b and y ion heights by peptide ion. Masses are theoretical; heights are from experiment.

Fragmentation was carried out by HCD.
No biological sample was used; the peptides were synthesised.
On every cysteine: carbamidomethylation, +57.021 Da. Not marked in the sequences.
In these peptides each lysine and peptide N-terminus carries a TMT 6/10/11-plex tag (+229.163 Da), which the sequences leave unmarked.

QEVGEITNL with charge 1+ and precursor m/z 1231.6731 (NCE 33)
347.193	2	y3
358.229	33	b1
487.271	81	b2
586.340	49	b3
643.361	23	b4
772.404	100	b5
885.488	50	b6
986.536	19	b7
1100.578	18	b8

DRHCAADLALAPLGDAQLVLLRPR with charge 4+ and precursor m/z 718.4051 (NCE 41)
175.119	10	y1
251.153	2	b2^2
272.172	13	y2
319.682	2	b3^2
327.724	1	y5^2
345.197	5	b1
377.258	2	y6^2
399.698	3	b4^2
428.273	2	y3
433.800	3	y7^2
435.216	4	b5^2
470.735	6	b6^2
497.830	2	y8^2
501.298	3	b2
528.248	100	b7^2
533.348	26	y9^2
541.357	4	y4
584.790	38	b8^2
590.862	2	y10^2
619.372	9	y11^2
620.309	78	b9^2
654.441	8	y5
675.914	7	y12^2
676.851	34	b10^2
712.369	26	b11^2
724.441	22	y13^2
753.509	9	y6
759.959	10	y14^2
816.501	4	y15^2
852.020	3	y16^2
866.593	6	y7
903.462	3	b15^2
908.562	4	y17^2
938.980	1	b16^2
940.462	1	b6
994.652	3	y8
1055.489	9	b7
1065.689	4	y9
1168.573	2	b8
1237.738	3	y11
1239.610	5	b9
1350.822	1	y12
1352.694	2	b10
1423.731	3	b11
1447.874	2	y13

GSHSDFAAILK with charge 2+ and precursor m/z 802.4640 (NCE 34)
287.192	22	b1
374.224	23	b2
376.276	96	y1
430.709	11	b6^2
466.227	26	b7^2
489.360	66	y2
501.746	35	b8^2
511.283	24	b3
598.315	16	b4
602.444	28	y3
673.481	30	y4
713.342	100	b5
744.518	30	y5
860.410	25	b6
891.586	62	y6
931.447	35	b7
1002.484	51	b8
1006.613	18	y7
1093.646	20	y8
1115.568	51	b9
1228.652	48	b10

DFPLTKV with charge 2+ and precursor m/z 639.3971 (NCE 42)
345.197	100	b1
475.344	20	y2
492.266	42	b2
576.392	28	y3
580.858	4	b6^2
589.318	15	b3
689.476	8	y4
702.402	17	b4
786.529	40	y5
803.450	7	b5
933.597	17	y6

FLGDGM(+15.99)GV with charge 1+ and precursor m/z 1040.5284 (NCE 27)
377.239	24	b1
490.323	38	b2
547.344	12	b3
551.213	1	y6
662.371	100	b4
664.297	11	y7
719.393	13	b5
866.428	15	b6
923.449	7	b7

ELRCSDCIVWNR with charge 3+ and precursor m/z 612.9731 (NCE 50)
175.119	100	y1
289.162	14	y2
314.703	11	b3^2
359.213	74	b1
394.718	3	b4^2
438.234	6	b5^2
472.297	29	b2
475.241	22	y3
495.747	93	b6^2
574.310	20	y4
575.763	15	b7^2
628.398	6	b3
687.394	5	y5
847.424	11	y6
875.461	5	b5
962.451	3	y7
990.488	19	b6
1049.483	3	y8
1150.518	3	b7
1209.514	2	y9

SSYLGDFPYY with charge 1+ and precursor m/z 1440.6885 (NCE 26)
317.202	2	b1
404.234	3	b2
442.197	4	y3
567.298	9	b3
589.266	2	y4
680.382	18	b4
737.403	7	b5
852.430	100	b6
874.398	2	y7
999.498	78	b7
1096.551	6	b8
1259.615	16	b9